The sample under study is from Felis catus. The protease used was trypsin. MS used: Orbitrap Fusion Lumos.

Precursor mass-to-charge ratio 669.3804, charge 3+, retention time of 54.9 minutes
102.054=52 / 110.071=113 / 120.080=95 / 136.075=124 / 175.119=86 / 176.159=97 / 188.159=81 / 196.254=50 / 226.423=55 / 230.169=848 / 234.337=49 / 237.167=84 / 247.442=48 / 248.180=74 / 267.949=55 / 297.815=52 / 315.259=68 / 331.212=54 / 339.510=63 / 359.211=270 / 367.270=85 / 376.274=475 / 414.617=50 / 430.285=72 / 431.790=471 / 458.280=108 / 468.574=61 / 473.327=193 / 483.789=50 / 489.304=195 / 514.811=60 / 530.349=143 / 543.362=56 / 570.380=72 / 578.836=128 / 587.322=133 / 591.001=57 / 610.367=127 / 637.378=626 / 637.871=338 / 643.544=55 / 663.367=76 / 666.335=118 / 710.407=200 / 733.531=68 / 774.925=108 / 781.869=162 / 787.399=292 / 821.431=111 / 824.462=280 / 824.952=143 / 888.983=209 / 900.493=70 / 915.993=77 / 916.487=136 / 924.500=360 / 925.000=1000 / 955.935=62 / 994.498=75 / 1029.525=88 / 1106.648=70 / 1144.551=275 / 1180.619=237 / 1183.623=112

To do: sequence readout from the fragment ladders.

Precursor record: m/z 669.3804 | charge 3+ | neutral mass 2005.119 Da.

The y series is read from the C-terminus and starts from water plus a proton (19.018):
y1 376.274: +357.256 = K(+229.16)
y2 733.531: +357.257 = K(+229.16)
y? 1106.648: +373.117 = residues not identified by this step
From the end of the y ladder to the whole peptide (MH+): 899.48 = residues not identified by this step

b-ion series, N-terminus onward, starting at 1.007 (a proton):
b1 359.211: +358.204 = E with the terminal +229.16
b2 458.280: +99.069 = V
b3 587.322: +129.042 = E
b5 787.399: +200.077 = perhaps A + E (order unknown)
b6 900.493: +113.094 = L/I
b7 1029.525: +129.032 = E
b8 1144.551: +115.026 = D
Remainder from the last b ion to MH+ minus water: 843.57 = residues not identified by this step

The complement of y 733.531 lies 129.05 from b 1144.551: E

Together the steps give (+229.16)-EVE[200.077]LEDEK(+229.16)K(+229.16), with each open stretch written as its mass. Mass does not tell L from I, so L stands for either.

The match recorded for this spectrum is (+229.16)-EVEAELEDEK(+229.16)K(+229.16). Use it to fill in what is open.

200.077: AE, 200.080 by calculation
The whole peptide comes to 2005.119 Da, against 2005.119 measured.

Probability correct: 99%
Peaks accounted for:
102.054 E immonium
230.169 intact tag
359.211 b1
367.270 y2^2
376.274 y1
430.285 a2
431.790 y3^2
458.280 b2
489.304 y4^2
587.322 b3
610.367 y6^2
710.407 y8^2
733.531 y2
774.925 y9^2
787.399 b5
824.462 y10^2
900.493 b6
1029.525 b7
1106.648 y5
1144.551 b8